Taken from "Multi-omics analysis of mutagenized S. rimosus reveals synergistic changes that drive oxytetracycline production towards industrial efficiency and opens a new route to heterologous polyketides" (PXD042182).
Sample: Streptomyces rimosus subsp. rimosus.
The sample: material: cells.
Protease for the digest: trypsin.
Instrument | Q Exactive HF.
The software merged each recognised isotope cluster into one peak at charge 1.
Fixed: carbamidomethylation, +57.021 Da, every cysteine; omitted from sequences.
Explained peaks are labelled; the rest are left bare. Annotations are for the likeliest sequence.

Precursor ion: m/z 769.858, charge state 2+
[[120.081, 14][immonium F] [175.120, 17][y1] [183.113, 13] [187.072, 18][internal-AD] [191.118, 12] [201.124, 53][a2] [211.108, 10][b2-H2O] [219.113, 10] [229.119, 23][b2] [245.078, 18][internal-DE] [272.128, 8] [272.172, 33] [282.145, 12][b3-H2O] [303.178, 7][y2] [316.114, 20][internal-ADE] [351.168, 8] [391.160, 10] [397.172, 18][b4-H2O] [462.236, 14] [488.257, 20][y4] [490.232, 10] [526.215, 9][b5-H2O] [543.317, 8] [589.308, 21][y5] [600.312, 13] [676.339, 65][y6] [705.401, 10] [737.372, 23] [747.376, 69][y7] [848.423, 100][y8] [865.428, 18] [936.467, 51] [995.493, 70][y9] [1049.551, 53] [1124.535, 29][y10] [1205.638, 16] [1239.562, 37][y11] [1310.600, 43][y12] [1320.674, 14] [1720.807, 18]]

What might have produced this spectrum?
EVADEFTASTGQQR (confidence 0.99)